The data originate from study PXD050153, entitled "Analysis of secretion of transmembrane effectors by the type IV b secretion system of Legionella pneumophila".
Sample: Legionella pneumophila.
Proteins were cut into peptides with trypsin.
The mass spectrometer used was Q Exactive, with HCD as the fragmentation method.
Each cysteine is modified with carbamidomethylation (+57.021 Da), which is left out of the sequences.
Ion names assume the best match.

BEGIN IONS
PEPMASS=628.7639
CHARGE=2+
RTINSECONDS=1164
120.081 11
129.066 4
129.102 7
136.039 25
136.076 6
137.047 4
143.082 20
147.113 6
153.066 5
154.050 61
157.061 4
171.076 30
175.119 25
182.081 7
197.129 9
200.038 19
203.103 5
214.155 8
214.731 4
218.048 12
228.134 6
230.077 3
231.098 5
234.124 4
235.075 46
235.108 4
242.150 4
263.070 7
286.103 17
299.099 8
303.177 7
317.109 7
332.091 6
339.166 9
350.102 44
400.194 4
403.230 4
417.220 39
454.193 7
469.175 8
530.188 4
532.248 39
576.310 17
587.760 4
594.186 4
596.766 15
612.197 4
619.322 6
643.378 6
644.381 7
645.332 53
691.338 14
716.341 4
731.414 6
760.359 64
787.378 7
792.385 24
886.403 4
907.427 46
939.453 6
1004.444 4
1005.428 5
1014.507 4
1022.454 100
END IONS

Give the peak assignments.
y1: 175.119
y2: 303.177
y3: 417.220
y4: 532.248
y5: 645.332
y6: 760.359
y7: 907.427
y8: 1022.454
b2: 235.075
b3: 350.102
b5: 612.197
y3-NH3: 400.194
y8-H2O: 1004.444
y8-NH3: 1005.428
b2-CH4SO: 171.076
b3-CH4SO: 286.103
b3-H2O: 332.091
b5-H2O: 594.186
prec-CH4SO^2+: 596.766
DN internal: 230.077
M[Oxidation]D internal: 263.070
imm(F): 120.081

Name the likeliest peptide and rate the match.
SM[Oxidation]DFDLDNQR (confidence 99%)

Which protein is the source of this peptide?
Flagellar L-ring protein (flgH, Q5ZW65), residues 118 to 127.

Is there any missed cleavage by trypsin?
Zero.

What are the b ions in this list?
b2, b3 and b5.